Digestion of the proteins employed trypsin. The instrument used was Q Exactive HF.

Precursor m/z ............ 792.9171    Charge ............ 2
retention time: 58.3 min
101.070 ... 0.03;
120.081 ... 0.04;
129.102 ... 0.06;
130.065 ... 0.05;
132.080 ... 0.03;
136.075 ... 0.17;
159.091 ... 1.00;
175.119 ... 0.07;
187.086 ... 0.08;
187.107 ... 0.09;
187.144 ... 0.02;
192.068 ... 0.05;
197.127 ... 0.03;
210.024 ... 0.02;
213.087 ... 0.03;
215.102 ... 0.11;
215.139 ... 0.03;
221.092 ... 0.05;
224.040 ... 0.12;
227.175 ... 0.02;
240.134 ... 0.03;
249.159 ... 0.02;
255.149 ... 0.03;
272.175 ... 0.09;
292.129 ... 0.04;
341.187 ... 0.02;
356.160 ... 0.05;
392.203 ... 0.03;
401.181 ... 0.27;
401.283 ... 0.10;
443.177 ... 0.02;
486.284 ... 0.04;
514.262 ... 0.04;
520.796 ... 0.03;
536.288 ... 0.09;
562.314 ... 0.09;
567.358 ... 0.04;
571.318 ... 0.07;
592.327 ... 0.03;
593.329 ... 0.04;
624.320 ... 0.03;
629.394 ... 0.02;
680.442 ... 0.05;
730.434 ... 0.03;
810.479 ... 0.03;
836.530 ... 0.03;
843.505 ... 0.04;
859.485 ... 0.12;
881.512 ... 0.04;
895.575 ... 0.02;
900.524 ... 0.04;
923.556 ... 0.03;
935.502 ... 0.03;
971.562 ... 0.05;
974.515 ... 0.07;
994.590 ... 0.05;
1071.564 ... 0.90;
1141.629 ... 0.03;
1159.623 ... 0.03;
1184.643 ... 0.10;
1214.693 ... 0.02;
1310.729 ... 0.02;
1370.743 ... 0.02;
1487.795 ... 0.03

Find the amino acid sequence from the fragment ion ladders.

The precursor at m/z 792.9171, charge 2+, has a neutral mass of 1583.820 Da.

The y ladder begins at 19.018 (water plus a proton) and is read from the C-terminus:
y1 175.119: +156.101 = R
y3 401.283: +226.164 = a gap consistent with L/I + L/I
y5 629.394: +228.111 = a gap that may be D + L/I, or E + V, or M + P (this step gives no order)
y6 730.434: +101.040 = T
y7 859.485: +129.051 = E
y8 974.515: +115.030 = D
y9 1071.564: +97.049 = P
y10 1184.643: +113.079 = L/I
Gap between the last y ion and the whole peptide (MH+): 400.18 = unidentified residues

Start at 1.007 (a proton) and follow the b series from the N-terminus:
b2 215.102: +214.095 = a gap that may be D + V (this step gives no order)
b3 401.181: +186.079 = W
b4 514.262: +113.081 = L/I

That gives [214.095 Da]WLPDET[228.111 Da][226.164 Da]R; these steps do not settle the rest. L is written for L/I.

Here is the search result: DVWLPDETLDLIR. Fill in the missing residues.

DV weighs 214.095, for the gap of 214.095.
LD weighs 228.111, for the gap of 228.111.
LI weighs 226.168, for the gap of 226.164.
Peptide mass: 1583.820 Da (calculated).

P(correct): 0.99
What each peak is: 175.119: y1; 401.283: y3; 629.394: y5; 730.434: y6; 859.485: y7; 974.515: y8; 1071.564: y9; 536.288: y9++; 1184.643: y10; 1370.743: y11; 215.102: b2; 401.181: b3; 514.262: b4; 187.107: a2; 187.144: TL-CO internal; 197.127: TL-H2O internal; 213.087: PD internal; 215.139: TL internal; 227.175: LI internal; 443.177: PDET internal; 159.091: immonium W